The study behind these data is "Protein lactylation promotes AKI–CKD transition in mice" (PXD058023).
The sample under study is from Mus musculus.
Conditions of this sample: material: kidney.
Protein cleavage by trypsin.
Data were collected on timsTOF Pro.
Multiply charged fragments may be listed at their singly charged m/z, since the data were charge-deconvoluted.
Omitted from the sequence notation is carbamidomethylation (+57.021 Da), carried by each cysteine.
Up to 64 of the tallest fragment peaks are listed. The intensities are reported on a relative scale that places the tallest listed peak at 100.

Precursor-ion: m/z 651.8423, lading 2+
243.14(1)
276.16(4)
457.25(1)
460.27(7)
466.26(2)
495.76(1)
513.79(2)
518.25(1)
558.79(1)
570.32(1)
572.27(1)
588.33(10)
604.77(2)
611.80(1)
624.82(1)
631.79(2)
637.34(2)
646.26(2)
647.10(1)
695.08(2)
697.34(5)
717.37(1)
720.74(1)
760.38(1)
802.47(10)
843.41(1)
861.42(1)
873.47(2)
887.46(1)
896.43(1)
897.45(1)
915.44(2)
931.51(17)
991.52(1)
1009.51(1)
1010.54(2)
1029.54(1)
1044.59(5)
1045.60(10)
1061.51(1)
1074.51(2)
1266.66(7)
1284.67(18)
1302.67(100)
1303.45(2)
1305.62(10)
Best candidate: EEIEK[hydroxyisobutyryl]QALEK
Estimated probability: 90%
Chemical formula: C56H95N13O22
Mass error: -1.1 ppm
Share of listed intensity explained: 67%
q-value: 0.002
Protein's organism: Mus musculus
Precursor neutral mass: 1301.670 Da
Residues the ladder does not order: A7-L8, E9-K10
Peak annotations:
  276.16 y2
  457.25 y7-18^2+
  460.27 y4
  466.26 y7^2+
  513.79 y8-18^2+
  570.32 y5-18
  588.33 y5
  697.34 b5-18
  802.47 y6
  843.41 b6
  896.43 b7-18
  931.51 y7
  1009.51 b8-18
  1044.59 y8
  1302.67 p